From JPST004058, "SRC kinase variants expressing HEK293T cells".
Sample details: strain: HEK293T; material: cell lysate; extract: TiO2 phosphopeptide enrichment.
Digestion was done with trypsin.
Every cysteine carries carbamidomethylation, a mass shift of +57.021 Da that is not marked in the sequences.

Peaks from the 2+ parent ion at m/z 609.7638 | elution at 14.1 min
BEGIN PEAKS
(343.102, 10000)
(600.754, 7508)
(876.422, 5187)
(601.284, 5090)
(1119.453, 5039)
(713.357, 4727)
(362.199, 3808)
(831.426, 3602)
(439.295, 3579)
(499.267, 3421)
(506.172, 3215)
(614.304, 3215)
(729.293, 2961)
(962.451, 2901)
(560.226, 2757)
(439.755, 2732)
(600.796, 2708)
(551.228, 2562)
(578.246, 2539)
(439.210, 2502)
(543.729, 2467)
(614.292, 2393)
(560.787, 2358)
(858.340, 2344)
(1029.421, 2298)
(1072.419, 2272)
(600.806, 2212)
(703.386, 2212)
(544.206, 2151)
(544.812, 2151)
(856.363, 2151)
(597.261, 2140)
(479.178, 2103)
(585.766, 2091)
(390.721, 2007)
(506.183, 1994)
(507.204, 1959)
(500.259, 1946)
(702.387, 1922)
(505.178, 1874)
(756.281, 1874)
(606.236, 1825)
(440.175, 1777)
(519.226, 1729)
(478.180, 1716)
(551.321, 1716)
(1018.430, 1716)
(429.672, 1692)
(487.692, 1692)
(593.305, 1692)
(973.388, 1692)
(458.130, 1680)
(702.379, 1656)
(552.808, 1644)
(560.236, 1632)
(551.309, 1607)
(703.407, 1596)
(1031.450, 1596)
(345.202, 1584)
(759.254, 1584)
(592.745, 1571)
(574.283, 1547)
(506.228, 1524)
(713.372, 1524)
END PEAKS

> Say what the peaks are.
y3 +NTK 362.199; y4 +H 499.267; y5 +D 614.292; y6 +V 713.357; y7 +Y 876.422; y8 +Y[+79.9663] 1119.453; y8++ 560.226; b2 +VY[+79.9663] 343.102; b3 +Y 506.172; b8 1072.419; y5-NH3 597.261; y8-H2O++ 551.228; a3 478.180; precursor-H2O++ 600.754

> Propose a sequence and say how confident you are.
{"VY[+79.9663]YVDHNTK": "99%"}

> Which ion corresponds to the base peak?
m/z 343.102 is identified as b2, representing the first 2 residues (VY), charge 1+.

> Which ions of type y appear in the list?
y3, y4, y5, y6, y7 and y8.

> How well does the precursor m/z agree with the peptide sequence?
The error is +1.0 ppm relative to the theoretical m/z of 609.7632.

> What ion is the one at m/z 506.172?
The m/z 506.172 peak is b3, meaning the first 3 residues (VYY), charge 1+.